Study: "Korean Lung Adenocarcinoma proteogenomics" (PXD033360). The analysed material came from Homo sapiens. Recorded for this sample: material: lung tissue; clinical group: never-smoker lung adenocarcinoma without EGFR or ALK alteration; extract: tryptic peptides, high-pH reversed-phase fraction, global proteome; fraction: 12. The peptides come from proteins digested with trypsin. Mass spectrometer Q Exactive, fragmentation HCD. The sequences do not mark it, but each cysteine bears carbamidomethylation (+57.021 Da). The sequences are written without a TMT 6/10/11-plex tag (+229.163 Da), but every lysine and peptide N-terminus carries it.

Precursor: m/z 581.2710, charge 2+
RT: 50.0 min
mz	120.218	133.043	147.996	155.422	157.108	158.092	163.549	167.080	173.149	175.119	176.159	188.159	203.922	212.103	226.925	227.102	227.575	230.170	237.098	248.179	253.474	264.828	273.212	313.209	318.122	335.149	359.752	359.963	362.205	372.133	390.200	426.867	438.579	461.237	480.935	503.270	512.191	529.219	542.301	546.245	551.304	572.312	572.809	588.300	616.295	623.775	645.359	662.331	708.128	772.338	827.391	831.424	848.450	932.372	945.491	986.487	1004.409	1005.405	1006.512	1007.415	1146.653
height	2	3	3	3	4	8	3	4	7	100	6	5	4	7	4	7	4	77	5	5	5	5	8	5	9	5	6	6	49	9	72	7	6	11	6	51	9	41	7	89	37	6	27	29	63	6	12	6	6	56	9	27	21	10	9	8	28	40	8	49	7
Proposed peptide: CPEPNCR - 70%
Neutral mass: 1160.527 Da
Ions assigned: imm. C(cam) = 133.04 | y1-H2O = 157.11 | y1-NH3 = 158.09 | y1 = 175.12 | int PN = 212.10 | int PE = 227.10 | whole tag = 230.17 | y2-NH3 = 318.12 | y2 = 335.15 | a1 = 362.21 | int PNC = 372.13 | b1 = 390.20 | y4-NH3 = 529.22 | y4 = 546.25 | a3 = 588.30 | b3 = 616.30 | y6 = 772.34 | b5 = 827.39